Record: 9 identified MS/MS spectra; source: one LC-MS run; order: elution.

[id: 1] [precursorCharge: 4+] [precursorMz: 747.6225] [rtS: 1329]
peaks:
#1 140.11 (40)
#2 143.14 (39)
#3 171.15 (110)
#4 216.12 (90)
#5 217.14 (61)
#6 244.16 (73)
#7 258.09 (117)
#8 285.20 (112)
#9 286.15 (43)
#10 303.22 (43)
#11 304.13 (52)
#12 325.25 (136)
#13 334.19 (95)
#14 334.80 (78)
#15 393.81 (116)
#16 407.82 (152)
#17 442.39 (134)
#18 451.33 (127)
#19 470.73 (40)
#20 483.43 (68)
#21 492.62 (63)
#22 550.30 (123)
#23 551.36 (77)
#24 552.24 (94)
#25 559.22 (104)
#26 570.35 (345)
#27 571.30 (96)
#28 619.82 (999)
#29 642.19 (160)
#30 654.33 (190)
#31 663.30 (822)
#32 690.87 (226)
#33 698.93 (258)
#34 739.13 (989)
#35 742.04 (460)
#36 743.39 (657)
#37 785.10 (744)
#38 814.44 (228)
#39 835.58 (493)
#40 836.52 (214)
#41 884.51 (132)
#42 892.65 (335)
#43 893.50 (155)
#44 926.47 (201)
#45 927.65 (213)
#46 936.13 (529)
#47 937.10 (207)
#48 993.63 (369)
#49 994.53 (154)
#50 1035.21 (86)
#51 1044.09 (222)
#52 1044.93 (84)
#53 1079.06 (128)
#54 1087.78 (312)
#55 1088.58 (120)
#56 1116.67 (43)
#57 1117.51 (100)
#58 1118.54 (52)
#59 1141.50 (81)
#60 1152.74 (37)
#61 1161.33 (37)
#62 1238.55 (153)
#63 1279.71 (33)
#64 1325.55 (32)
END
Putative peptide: QRPTSPFSTDSNTSAAQNQSQRPRPTK
Assignment confidence: 0.90
Theoretical neutral mass: 2986.4605 Da; Precursor error: +0.1 ppm; Share of listed intensity explained: 42%; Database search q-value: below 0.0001
What each peak is:
| m/z | ion |
|---|---|
| 785.10 | y14²⁺ |
| 835.58 | y15²⁺ |
| 892.65 | y16²⁺ |
| 936.13 | y17²⁺ |
| 993.63 | y18²⁺ |
| 1044.09 | y19²⁺ |
| 1087.78 | y20²⁺ |
| 1161.33 | y21²⁺ |
| 285.20 | b2 |
| 143.14 | b2²⁺ |
| 570.35 | b5 |
| 334.19 | b6²⁺ |
| 814.44 | b7 |
| 407.82 | b7²⁺ |
| 451.33 | b8²⁺ |
| 559.22 | b10²⁺ |
| 1035.21 | y19-H2O²⁺ |
| 552.24 | b5-H2O |
| 884.51 | b8-NH3 |
| 1117.51 | b10 or b21²⁺ |
| 743.39 | p-H2O⁴⁺ |
| 571.30 | b5 isotope |

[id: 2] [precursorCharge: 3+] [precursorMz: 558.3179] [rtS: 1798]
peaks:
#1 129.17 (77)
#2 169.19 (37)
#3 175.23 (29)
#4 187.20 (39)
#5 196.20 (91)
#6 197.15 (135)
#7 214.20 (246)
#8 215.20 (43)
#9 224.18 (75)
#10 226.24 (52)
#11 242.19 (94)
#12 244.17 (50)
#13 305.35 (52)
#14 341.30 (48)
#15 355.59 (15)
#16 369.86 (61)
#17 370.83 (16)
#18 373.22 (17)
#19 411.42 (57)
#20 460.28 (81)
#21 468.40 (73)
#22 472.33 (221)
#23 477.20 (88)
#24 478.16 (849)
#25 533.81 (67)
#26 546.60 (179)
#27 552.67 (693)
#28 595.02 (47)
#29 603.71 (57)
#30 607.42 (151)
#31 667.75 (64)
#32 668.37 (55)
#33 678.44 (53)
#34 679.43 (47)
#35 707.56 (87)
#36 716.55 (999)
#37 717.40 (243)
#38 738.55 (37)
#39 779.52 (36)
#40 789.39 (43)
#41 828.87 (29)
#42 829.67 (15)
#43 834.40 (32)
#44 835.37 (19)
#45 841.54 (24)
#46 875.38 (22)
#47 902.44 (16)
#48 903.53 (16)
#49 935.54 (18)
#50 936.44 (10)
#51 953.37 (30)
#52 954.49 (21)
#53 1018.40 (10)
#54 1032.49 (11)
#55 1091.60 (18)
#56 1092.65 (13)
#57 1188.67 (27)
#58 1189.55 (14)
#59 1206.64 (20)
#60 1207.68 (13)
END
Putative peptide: QLPQDSYTVLRKPK
Assignment confidence: 0.99
Theoretical neutral mass: 1671.9308 Da; Precursor error: +0.6 ppm; Share of listed intensity explained: 68%; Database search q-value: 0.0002
What each peak is:
| m/z | ion |
|---|---|
| 244.17 | y2 |
| 841.54 | y7 |
| 1091.60 | y9 |
| 546.60 | y9²⁺ |
| 1206.64 | y10 |
| 603.71 | y10²⁺ |
| 667.75 | y11²⁺ |
| 716.55 | y12²⁺ |
| 478.16 | y12³⁺ |
| 242.19 | b2 |
| 1032.49 | b9 |
| 129.17 | y1-H2O |
| 226.24 | y2-H2O |
| 1188.67 | y10-H2O |
| 595.02 | y10-H2O²⁺ |
| 707.56 | y12-H2O²⁺ |
| 224.18 | b2-H2O |
| 214.20 | a2 |
| 472.33 | y12-H2O³⁺ or y12-NH3³⁺ |
| 552.67 | p-H2O³⁺ |
| 1092.65 | y9 isotope |
| 1189.55 | y10-H2O isotope |
| 1207.68 | y10 isotope |

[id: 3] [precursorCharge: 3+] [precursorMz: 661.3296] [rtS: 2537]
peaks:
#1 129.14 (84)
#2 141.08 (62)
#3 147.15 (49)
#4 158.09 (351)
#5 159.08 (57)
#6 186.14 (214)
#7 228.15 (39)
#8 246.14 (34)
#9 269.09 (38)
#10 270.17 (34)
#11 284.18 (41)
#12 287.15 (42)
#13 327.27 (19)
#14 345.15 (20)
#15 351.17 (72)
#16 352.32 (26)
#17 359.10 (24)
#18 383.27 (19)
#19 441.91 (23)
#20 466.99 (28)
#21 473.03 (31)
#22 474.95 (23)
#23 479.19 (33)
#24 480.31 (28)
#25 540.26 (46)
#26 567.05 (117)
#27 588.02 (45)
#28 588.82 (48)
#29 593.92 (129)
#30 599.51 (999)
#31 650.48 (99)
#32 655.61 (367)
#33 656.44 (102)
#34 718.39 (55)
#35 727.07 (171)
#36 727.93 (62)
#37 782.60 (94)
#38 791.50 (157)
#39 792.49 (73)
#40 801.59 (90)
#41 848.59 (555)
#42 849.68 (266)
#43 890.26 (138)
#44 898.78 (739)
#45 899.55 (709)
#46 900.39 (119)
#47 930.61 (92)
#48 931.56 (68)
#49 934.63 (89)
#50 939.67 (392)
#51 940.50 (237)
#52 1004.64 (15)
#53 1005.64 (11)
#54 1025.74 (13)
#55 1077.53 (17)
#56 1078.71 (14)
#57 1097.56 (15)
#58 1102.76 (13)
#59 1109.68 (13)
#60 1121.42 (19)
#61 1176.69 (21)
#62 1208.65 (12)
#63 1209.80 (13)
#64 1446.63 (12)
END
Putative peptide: NATNEQDLANRFKEFGK
Assignment confidence: 0.99
Theoretical neutral mass: 1980.9654 Da; Precursor error: +0.8 ppm; Share of listed intensity explained: 56%; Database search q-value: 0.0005
What each peak is:
| m/z | ion |
|---|---|
| 147.15 | y1 |
| 351.17 | y3 |
| 727.07 | y12²⁺ |
| 791.50 | y13²⁺ |
| 848.59 | y14²⁺ |
| 898.78 | y15²⁺ |
| 599.51 | y15³⁺ |
| 934.63 | y16²⁺ |
| 186.14 | b2 |
| 287.15 | b3 |
| 129.14 | y1-H2O |
| 782.60 | y13-H2O²⁺ |
| 269.09 | b3-H2O |
| 158.09 | a2 |
| 593.92 | b15³⁺ or y15-H2O³⁺ |
| 890.26 | b15²⁺ or y15-H2O²⁺ |
| 655.61 | p-H2O³⁺ |

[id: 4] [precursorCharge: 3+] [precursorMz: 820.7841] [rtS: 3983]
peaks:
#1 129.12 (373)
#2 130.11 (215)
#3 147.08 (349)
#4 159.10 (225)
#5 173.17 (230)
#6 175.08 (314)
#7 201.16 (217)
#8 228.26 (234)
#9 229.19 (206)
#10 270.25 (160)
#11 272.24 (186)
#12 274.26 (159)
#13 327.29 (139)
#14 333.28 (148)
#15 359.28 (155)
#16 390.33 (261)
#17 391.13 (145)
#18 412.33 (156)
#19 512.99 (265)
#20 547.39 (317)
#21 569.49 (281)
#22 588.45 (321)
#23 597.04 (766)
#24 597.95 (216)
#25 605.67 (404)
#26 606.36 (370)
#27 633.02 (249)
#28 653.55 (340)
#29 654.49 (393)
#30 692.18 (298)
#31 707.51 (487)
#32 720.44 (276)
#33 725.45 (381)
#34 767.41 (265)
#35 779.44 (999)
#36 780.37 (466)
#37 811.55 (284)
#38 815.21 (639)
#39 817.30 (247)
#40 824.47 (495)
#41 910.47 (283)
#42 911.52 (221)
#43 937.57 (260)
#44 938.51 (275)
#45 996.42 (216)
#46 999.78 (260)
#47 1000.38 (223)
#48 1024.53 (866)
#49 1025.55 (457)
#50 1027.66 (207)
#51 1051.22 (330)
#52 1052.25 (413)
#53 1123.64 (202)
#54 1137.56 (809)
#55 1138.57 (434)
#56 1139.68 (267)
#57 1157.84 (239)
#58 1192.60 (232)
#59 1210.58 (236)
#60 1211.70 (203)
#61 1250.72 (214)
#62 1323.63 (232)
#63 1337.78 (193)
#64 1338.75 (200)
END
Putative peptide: VGDRILAVNGQSIINMPHADIVK
Assignment confidence: 0.99
Theoretical neutral mass: 2459.3319 Da; Precursor error: -0.6 ppm; Share of listed intensity explained: 57%; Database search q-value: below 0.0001
What each peak is:
| m/z | ion |
|---|---|
| 147.08 | y1 |
| 359.28 | y3 |
| 779.44 | y7 |
| 390.33 | y7²⁺ |
| 910.47 | y8 |
| 1024.53 | y9 |
| 512.99 | y9²⁺ |
| 1137.56 | y10 |
| 569.49 | y10²⁺ |
| 1250.72 | y11 |
| 1337.78 | y12 |
| 272.24 | b3 |
| 654.49 | b6 |
| 725.45 | b7 |
| 824.47 | b8 |
| 938.51 | b9 |
| 1123.64 | b11 |
| 1210.58 | b12 |
| 605.67 | b12²⁺ |
| 1323.63 | b13 |
| 1157.84 | b22²⁺ |
| 1192.60 | b12-H2O |
| 653.55 | b13-H2O²⁺ |
| 129.12 | a2 or y1-H2O |
| 597.04 | b12-H2O²⁺ or y17-H2O³⁺ |
| 767.41 | b15-NH3²⁺ or b15-H2O²⁺ |
| 780.37 | y7 isotope |
| 1025.55 | y9 isotope |
| 1138.57 | y10 isotope |
| 1211.70 | b12 isotope |
| 1338.75 | y12 isotope |

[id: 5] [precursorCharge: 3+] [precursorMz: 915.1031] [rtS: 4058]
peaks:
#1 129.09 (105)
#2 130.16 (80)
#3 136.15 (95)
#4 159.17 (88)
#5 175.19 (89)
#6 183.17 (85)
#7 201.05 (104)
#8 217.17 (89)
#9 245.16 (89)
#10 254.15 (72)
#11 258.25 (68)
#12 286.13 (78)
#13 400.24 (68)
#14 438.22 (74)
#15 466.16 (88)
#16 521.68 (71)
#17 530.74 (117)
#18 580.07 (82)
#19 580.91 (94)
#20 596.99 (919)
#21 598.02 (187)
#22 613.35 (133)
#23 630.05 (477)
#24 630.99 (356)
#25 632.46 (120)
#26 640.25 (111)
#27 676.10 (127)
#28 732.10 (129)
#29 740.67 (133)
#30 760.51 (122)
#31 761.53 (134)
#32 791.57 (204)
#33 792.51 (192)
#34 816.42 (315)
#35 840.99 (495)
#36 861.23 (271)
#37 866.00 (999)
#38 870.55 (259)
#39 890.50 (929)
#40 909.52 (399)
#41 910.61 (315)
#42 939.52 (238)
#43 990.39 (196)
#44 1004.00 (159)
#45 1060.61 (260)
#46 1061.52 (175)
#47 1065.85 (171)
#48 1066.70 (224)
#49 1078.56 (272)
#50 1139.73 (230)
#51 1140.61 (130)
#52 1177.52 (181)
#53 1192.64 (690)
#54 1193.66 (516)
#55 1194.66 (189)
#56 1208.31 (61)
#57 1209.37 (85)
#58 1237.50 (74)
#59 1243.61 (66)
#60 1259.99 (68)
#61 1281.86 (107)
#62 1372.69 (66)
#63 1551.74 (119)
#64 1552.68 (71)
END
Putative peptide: DVNHFFSGSSVTDSAPGVFESVSSRK
Assignment confidence: 0.90
Theoretical neutral mass: 2742.2885 Da; Precursor error: -0.4 ppm; Share of listed intensity explained: 36%; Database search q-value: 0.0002
What each peak is:
| m/z | ion |
|---|---|
| 939.52 | y8 |
| 1192.64 | y11 |
| 596.99 | y11²⁺ |
| 632.46 | y12²⁺ |
| 676.10 | y13²⁺ |
| 1065.85 | y21²⁺ |
| 1139.73 | y22²⁺ |
| 1208.31 | y23²⁺ |
| 466.16 | b4 |
| 613.35 | b5 |
| 740.67 | b14²⁺ |
| 1551.74 | b15 |
| 129.09 | y1-H2O |
| 286.13 | y2-NH3 |
| 438.22 | a4 |
| 760.51 | b6 or y22³⁺ |
| 1078.56 | b10 or y10-NH3 |
| 1177.52 | b11 or b23²⁺ |
| 909.52 | p-H2O³⁺ |
| 1193.66 | y11 isotope |
| 1552.68 | b15 isotope |

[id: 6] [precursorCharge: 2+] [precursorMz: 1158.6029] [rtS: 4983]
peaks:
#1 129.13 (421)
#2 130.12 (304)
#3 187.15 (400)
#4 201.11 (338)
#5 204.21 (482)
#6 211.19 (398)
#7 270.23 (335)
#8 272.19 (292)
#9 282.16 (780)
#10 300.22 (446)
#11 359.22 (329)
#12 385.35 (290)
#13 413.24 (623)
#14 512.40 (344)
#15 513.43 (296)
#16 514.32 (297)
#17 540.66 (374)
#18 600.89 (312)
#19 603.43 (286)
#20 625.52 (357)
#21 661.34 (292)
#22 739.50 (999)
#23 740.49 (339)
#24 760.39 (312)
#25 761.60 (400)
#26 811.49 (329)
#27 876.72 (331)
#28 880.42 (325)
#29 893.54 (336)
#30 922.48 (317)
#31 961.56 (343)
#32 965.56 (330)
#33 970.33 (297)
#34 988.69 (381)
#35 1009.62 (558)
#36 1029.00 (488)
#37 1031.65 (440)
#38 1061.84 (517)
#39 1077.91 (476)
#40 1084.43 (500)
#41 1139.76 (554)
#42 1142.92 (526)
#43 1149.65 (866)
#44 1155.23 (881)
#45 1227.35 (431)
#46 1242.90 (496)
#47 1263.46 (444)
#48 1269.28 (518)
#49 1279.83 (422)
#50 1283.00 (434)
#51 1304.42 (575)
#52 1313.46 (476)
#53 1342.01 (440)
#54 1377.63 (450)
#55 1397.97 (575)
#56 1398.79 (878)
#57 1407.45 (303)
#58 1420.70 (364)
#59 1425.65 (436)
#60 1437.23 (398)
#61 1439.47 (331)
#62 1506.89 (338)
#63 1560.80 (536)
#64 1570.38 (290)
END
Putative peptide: LSVLVDEYQMDFHPSPVVLK
Assignment confidence: 0.99
Theoretical neutral mass: 2315.1872 Da; Precursor error: +1.8 ppm; Share of listed intensity explained: 24%; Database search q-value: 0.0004
What each peak is:
| m/z | ion |
|---|---|
| 359.22 | y3 |
| 739.50 | y7 |
| 1560.80 | y13 |
| 201.11 | b2 |
| 300.22 | b3 |
| 413.24 | b4 |
| 512.40 | b5 |
| 129.13 | y1-H2O |
| 282.16 | b3-H2O |
| 272.19 | a3 |
| 385.35 | a4 |
| 1149.65 | p-H2O²⁺ |
| 740.49 | y7 isotope |

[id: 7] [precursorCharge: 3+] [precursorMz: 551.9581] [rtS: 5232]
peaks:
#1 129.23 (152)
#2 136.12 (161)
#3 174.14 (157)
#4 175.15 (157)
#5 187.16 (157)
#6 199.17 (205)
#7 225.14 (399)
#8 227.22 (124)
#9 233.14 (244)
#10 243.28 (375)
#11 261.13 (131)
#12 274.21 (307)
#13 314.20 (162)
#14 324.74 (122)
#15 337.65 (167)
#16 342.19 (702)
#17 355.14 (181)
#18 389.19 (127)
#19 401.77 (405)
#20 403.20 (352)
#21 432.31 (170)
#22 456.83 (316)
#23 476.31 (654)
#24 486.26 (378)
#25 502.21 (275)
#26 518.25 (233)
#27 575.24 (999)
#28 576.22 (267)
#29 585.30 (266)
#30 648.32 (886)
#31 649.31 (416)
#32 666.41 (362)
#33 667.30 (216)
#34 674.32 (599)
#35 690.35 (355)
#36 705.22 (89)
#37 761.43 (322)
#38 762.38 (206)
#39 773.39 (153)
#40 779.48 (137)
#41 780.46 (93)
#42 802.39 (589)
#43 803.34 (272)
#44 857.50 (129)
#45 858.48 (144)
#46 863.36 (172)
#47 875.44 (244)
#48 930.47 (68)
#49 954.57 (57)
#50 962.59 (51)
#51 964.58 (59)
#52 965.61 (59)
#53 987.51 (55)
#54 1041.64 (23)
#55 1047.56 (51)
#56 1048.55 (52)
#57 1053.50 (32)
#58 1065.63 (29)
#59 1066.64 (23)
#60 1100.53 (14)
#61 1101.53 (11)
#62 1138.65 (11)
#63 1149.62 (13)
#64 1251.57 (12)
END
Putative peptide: M[+15.9949]KSSRPSSSTISLTR
Assignment confidence: 0.90
Theoretical neutral mass: 1652.8516 Da; Precursor error: +0.5 ppm; Share of listed intensity explained: 12%; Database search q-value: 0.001
What each peak is:
| m/z | ion |
|---|---|
| 175.15 | y1 |
| 476.31 | y4 |
| 690.35 | y6 |
| 1048.55 | y10 |
| 964.58 | b9 |
| 1065.63 | b10 |
| 773.39 | b7-NH3 |
| 1047.56 | b10-H2O |
| 389.19 | y3 or y7²⁺ |
| 1066.64 | b10 isotope |

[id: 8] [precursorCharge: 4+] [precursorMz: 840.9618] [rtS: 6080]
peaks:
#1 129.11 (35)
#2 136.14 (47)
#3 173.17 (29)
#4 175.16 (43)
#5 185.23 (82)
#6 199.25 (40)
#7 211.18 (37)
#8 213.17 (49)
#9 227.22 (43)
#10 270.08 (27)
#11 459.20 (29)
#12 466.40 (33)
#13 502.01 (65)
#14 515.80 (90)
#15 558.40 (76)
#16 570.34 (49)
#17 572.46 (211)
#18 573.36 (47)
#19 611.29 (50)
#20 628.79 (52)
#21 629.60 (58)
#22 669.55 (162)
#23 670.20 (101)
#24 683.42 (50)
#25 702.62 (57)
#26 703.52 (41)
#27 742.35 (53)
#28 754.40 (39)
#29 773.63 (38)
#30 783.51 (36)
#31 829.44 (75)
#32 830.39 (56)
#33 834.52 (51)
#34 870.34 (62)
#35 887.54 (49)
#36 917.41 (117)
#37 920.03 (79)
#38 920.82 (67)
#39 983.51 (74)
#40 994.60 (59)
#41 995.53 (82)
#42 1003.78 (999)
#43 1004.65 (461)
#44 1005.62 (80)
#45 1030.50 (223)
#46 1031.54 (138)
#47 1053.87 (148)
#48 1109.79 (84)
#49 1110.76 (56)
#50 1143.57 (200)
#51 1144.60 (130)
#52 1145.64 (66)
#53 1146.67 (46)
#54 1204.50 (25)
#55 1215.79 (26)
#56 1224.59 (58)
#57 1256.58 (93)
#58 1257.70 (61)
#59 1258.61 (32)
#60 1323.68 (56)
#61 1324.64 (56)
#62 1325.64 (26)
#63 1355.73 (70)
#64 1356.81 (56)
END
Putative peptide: LVCGREDGSIIIVPATQTAIVQLLQGEHMLR
Assignment confidence: 0.99
Theoretical neutral mass: 3359.8058 Da; Precursor error: +3.7 ppm; Share of listed intensity explained: 57%; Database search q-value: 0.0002
What each peak is:
| m/z | ion |
|---|---|
| 175.16 | y1 |
| 742.35 | y6 |
| 870.34 | y7 |
| 983.51 | y8 |
| 1224.59 | y10 |
| 1323.68 | y11 |
| 1003.78 | y18²⁺ |
| 1109.79 | y20²⁺ |
| 213.17 | b2 |
| 917.41 | b9 |
| 459.20 | b9²⁺ |
| 1030.50 | b10 |
| 515.80 | b10²⁺ |
| 1143.57 | b11 |
| 572.46 | b11²⁺ |
| 1256.58 | b12 |
| 628.79 | b12²⁺ |
| 1355.73 | b13 |
| 185.23 | a2 |
| 669.55 | y18³⁺ or b13-H2O²⁺ |
| 1031.54 | b10 isotope |
| 1144.60 | b11 isotope |
| 1257.70 | b12 isotope |
| 1324.64 | y11 isotope |
| 1356.81 | b13 isotope |

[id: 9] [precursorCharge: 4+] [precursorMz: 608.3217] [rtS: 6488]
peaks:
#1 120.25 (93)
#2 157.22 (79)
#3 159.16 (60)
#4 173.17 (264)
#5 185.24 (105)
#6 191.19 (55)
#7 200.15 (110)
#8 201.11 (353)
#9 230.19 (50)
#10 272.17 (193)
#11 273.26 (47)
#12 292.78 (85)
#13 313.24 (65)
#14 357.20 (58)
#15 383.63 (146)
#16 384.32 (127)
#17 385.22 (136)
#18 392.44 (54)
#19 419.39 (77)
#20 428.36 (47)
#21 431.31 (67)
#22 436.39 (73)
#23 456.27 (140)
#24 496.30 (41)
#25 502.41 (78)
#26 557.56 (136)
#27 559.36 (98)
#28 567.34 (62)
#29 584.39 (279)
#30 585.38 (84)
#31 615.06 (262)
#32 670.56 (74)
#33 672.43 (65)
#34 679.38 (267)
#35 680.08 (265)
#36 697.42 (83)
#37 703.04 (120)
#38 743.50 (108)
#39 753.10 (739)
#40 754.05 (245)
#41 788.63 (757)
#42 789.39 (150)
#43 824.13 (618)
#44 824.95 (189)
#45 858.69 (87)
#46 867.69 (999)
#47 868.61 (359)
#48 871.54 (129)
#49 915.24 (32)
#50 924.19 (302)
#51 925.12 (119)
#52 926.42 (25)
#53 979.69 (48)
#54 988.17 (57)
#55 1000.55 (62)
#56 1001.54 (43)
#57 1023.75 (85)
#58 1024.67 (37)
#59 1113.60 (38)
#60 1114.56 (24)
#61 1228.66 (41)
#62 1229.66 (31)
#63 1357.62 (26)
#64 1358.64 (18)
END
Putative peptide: AEALAQISAAFEDLEQALQQRK
Assignment confidence: 0.99
Theoretical neutral mass: 2429.2551 Da; Precursor error: +1.1 ppm; Share of listed intensity explained: 72%; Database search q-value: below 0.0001
What each peak is:
| m/z | ion |
|---|---|
| 431.31 | y3 |
| 559.36 | y4 |
| 672.43 | y5 |
| 743.50 | y6 |
| 871.54 | y7 |
| 436.39 | y7²⁺ |
| 1113.60 | y9 |
| 557.56 | y9²⁺ |
| 1228.66 | y10 |
| 615.06 | y10²⁺ |
| 1357.62 | y11 |
| 753.10 | y12²⁺ |
| 502.41 | y12³⁺ |
| 788.63 | y13²⁺ |
| 824.13 | y14²⁺ |
| 867.69 | y15²⁺ |
| 924.19 | y16²⁺ |
| 988.17 | y17²⁺ |
| 1023.75 | y18²⁺ |
| 201.11 | b2 |
| 272.17 | b3 |
| 385.22 | b4 |
| 456.27 | b5 |
| 584.39 | b6 |
| 292.78 | b6²⁺ |
| 697.42 | b7 |
| 926.42 | b10 |
| 670.56 | y11-H2O²⁺ |
| 858.69 | y15-H2O²⁺ |
| 567.34 | b6-NH3 |
| 173.17 | a2 |
| 357.20 | a4 |
| 679.38 | y11²⁺ or b7-H2O |
| 120.25 | immonium F |
| 585.38 | b6 isotope |
| 1114.56 | y9 isotope |
| 1229.66 | y10 isotope |
| 1358.64 | y11 isotope |

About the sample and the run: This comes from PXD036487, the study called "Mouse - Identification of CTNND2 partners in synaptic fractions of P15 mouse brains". This one is from Mus musculus. The study seeks binding partners of the synaptic protein CTNND2 (delta-catenin) in developing synapses. Synaptic membrane fractions from postnatal day 15 mouse brains were immunoprecipitated with an anti-CTNND2 antibody or control rabbit IgG, and the bound proteins were identified by LC-MS/MS. Brain subcellular fractionation gave CHAPS-solubilised synaptic membranes; co-IP used anti-CTNND2 or IgG cross-linked to protein G magnetic beads; on-bead trypsin/LysC digestion; C18 StageTip desalting; LC-MS/MS on an Orbitrap Fusion. Recorded for this sample: strain: Swiss; material: brain synaptic membrane fraction; time: postnatal day 15. The digestion used trypsin. Which instrument and fragmentation? Orbitrap Fusion and HCD. Fragments were measured at unit resolution, so match them within 0.5 m/z.